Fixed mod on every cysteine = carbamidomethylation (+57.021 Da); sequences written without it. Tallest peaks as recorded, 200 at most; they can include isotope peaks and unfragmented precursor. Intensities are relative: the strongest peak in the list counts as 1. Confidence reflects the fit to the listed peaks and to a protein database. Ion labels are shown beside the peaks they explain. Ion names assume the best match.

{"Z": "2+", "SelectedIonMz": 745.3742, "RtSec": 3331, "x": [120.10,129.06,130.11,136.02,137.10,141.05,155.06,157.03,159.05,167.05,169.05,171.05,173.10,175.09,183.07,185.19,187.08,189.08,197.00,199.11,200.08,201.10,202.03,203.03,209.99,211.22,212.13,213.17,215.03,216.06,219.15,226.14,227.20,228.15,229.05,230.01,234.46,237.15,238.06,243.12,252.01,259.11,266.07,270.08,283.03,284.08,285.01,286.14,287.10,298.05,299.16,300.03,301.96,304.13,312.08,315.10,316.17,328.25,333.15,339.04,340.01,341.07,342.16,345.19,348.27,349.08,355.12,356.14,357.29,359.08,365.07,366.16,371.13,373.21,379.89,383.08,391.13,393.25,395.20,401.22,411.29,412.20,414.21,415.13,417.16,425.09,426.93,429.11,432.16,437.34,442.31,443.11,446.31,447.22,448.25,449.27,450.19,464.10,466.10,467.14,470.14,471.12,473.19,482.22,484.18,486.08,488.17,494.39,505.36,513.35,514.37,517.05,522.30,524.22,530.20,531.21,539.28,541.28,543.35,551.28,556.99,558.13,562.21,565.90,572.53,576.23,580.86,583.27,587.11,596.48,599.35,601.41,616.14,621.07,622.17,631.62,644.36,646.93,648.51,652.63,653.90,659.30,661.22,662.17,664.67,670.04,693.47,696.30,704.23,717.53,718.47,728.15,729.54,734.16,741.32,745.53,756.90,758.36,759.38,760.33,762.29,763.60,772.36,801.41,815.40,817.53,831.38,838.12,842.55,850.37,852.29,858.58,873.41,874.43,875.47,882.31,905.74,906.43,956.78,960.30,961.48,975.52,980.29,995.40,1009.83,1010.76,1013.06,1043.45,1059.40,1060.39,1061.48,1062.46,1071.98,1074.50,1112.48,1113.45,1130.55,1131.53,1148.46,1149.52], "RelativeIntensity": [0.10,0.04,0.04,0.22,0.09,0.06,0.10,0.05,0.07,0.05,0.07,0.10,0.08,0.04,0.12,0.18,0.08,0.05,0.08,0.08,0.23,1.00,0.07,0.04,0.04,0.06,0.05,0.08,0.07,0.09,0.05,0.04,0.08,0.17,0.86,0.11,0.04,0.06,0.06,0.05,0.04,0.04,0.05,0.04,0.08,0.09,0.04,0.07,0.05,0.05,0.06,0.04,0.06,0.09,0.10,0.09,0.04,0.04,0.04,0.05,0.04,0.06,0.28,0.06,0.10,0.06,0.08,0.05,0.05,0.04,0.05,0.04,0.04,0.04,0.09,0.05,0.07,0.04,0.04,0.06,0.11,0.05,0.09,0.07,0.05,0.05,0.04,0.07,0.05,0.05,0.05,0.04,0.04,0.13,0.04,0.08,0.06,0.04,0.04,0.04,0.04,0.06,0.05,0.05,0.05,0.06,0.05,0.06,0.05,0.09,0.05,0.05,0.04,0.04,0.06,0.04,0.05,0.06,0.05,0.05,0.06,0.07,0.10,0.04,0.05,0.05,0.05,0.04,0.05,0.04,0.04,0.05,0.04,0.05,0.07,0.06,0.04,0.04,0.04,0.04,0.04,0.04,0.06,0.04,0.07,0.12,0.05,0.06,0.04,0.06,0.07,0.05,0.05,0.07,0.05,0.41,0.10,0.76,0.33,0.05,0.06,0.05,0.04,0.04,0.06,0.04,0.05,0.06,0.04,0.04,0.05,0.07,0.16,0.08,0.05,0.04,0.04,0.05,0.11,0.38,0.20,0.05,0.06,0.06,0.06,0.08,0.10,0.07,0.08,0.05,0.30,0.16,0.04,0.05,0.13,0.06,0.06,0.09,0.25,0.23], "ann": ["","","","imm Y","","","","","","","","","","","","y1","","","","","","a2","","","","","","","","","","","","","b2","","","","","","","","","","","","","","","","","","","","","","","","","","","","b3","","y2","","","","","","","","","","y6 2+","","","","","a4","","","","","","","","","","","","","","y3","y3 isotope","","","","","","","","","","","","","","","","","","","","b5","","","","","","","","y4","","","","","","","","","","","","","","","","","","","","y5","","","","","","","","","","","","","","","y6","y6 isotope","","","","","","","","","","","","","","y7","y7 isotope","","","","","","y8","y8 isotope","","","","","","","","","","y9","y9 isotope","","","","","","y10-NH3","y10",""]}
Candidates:
1. DILSTSDPVDVYR[Label:13C(6)15N(4)] [near certain]
Calculated monoisotopic mass: 1488.7336 Da
Error: +0.2 ppm
Cleavages seen: 11 of 12
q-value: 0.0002
Protein: NADPH-dependent 1-acyldihydroxyacetone phosphate reductase (AYR1, P40471)
Residues: 240-252
Organism: Saccharomyces cerevisiae
Observed mass: 1488.734 Da

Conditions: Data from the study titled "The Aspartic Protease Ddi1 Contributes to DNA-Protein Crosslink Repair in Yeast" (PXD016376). Organism: Saccharomyces cerevisiae. Recorded for this sample: material: chromatin fraction. Enzymatic digestion was performed using trypsin. Which instrument and fragmentation? Orbitrap Fusion and HCD. Fragment tolerance: 0.5 m/z.